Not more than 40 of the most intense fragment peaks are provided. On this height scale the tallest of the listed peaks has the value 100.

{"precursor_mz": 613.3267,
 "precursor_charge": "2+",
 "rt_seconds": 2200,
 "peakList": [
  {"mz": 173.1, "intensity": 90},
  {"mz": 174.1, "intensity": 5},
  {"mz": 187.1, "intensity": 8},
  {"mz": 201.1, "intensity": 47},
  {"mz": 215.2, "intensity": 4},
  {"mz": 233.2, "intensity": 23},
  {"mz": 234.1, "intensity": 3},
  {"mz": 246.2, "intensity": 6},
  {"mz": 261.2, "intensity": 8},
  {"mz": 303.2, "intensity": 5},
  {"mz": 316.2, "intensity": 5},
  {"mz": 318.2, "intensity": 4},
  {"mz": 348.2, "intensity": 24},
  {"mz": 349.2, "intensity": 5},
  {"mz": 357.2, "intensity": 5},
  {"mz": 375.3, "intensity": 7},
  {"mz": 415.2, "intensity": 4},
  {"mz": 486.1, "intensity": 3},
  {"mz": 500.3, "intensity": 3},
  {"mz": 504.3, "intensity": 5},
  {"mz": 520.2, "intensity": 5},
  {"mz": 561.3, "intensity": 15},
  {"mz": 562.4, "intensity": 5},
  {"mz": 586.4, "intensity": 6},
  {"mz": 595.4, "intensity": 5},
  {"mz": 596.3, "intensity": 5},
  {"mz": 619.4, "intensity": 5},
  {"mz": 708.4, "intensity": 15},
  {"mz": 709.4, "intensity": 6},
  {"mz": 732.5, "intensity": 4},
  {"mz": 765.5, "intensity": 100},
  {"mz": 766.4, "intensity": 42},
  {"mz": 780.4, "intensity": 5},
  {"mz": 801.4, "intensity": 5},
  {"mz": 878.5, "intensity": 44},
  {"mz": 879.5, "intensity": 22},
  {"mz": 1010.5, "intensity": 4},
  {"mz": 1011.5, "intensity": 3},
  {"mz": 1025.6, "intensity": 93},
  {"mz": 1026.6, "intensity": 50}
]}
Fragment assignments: 246.2 (y2 +VK), 375.3 (y3 +E), 504.3 (y4 +E), 561.3 (y5 +G), 708.4 (y6 +F), 765.5 (y7 +G), 878.5 (y8 +L), 1025.6 (y9 +F), 201.1 (b2 +TV), 348.2 (b3 +F), 357.2 (y3-H2O), 500.3 (b5-H2O), 173.1 (a2), 562.4 (y5 iso1), 709.4 (y6 iso1), 766.4 (y7 iso1), 879.5 (y8 iso1), 1026.6 (y9 iso1)
Ranked matches:
#1 TVFLGFGEEVK (0.99)
PTMs: none
Chemical formula: C58H88N12O17
Calculated mass: 1224.6390 Da
Bond coverage: 8 of 10

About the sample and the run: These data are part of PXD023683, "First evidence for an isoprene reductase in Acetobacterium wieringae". Recorded for this sample: organism: enrichment culture (Acetobacterium wieringae and Comamonas sp.); material: cells; medium: H2/bicarbonate minimal medium; treatment: no isoprene; time: 10 days. Digestion of the proteins employed trypsin. The spectra come from Orbitrap Fusion Lumos, and fragmentation was by HCD. Fragment tolerance: 0.5 m/z.